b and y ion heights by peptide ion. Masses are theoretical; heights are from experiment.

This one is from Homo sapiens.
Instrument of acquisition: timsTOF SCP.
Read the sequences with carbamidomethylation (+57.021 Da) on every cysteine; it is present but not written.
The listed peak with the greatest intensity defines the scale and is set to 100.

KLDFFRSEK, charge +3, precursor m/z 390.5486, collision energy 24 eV
363.187 62 y3
407.216 100 y6^2+
464.730 90 y7^2+
512.267 100 b8^2+
519.289 39 y4
521.272 70 y8^2+
666.357 73 y5
813.425 71 y6
928.452 43 y7

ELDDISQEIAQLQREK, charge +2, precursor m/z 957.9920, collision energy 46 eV
358.161 72 b3
432.257 100 y3
473.188 84 b4
586.272 65 b5
673.304 41 b6
673.399 99 y5
801.362 63 b7
801.458 58 y6
872.495 65 y7
930.405 81 b8
985.579 9 y8
1114.621 34 y9
1329.712 27 y11

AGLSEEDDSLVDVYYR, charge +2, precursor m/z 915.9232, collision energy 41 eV
329.182 67 b4
338.182 57 y2
458.225 43 b5
501.246 100 y3
587.267 31 b6
600.314 39 y4
702.294 37 b7
715.341 65 y5
814.409 52 y6
817.321 66 b8
904.353 54 b9
1014.525 44 y8
1017.437 63 b10
1116.505 41 b11
1129.552 45 y9
1244.579 24 y10
1373.622 22 y11

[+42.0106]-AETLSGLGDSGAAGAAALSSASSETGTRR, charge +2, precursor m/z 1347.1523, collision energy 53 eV
457.229 70 b4
590.337 56 y5
714.367 100 b7
973.447 31 b10
1251.629 7 y12
1393.703 25 y14
1464.740 31 y15
1521.762 42 y16

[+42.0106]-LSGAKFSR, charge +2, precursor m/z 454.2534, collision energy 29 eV
300.155 63 b3
371.193 38 b4
409.219 45 y3
537.314 97 y4
608.352 100 y5
665.373 52 y6

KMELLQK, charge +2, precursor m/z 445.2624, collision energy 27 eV
275.171 43 y2
388.255 44 y3
389.185 28 b3
501.340 46 y4
502.269 44 b4
615.353 34 b5
630.382 54 y5
743.412 59 b6
761.423 100 y6

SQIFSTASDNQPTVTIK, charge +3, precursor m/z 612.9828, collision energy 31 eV
216.098 4 b2
260.197 19 y2
329.182 22 b3
329.710 14 y6^2+
361.245 9 y3
393.740 14 y7^2+
450.761 14 y8^2+
460.313 16 y4
476.250 9 b4
561.361 11 y5
563.282 14 b5
637.833 3 y12^2+
658.413 100 y6
664.330 13 b6
681.349 11 y13^2+
735.367 10 b7
786.472 11 y7
822.399 8 b8
900.515 8 y8
937.426 8 b9
1015.542 9 y9
1051.469 8 b10
1102.574 7 y10
1173.611 3 y11
1179.528 6 b11

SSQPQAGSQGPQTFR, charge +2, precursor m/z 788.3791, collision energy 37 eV
322.187 72 y2
528.241 100 b5
599.278 90 b6
833.426 100 y7
920.458 72 y8
1273.628 47 y12

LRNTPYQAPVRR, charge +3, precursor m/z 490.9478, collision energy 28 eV
299.693 75 y5^2+
485.283 45 b4
493.780 94 y8^2+
521.277 63 b9^2+
527.341 64 y4
598.378 32 y5
601.325 100 y10^2+
648.862 61 b11^2+
745.399 45 b6

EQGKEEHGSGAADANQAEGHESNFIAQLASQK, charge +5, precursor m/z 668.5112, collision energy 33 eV
315.130 22 b3
337.695 37 y6^2+
362.203 100 y3
373.214 73 y7^2+
419.688 41 b7^2+
433.241 41 y4
443.225 21 b4
546.325 71 y5
555.744 58 b11^2+
572.267 21 b5
648.776 34 b13^2+
674.383 27 y6
684.295 61 b14^2+
701.310 25 b6
741.316 41 b15^2+
745.420 75 y7
805.346 23 b16^2+
838.369 23 b7
858.504 30 y8
929.458 40 y17^2+
982.422 40 b9
1039.444 23 b10
1110.463 27 b22^2+
1110.481 33 b11
1167.484 42 b23^2+

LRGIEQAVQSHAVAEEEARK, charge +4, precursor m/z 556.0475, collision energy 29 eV
252.150 64 y4^2+
285.174 30 b5^2+
349.203 54 b6^2+
374.251 39 y3
381.193 34 y6^2+
384.722 49 b7^2+
416.712 47 y7^2+
434.256 17 b8^2+
440.298 43 b4
501.764 45 y9^2+
503.294 78 y4
541.801 31 b10^2+
569.341 51 b5
570.294 92 y10^2+
610.331 39 b11^2+
613.810 70 y11^2+
632.336 67 y5
645.849 40 b12^2+
677.839 71 y12^2+
695.383 26 b13^2+
697.399 39 b6
727.373 59 y13^2+
730.902 47 b14^2+
761.379 25 y6
762.892 23 y14^2+
768.436 71 b7
795.423 100 b15^2+
826.921 40 y15^2+
832.416 27 y7
867.505 47 b8
931.484 16 y8
995.563 23 b9
1002.521 30 y9
1139.580 54 y10
1226.612 13 y11

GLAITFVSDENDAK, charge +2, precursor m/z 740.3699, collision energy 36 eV
242.150 72 b3
333.177 50 y3
355.234 90 b4
447.220 67 y4
456.282 100 b5
576.262 58 y5
603.350 96 b6
691.289 77 y6
702.419 45 b7
778.321 89 y7
877.390 20 y8
1024.458 62 y9
1125.506 63 y10
1238.590 11 y11
1309.627 19 y12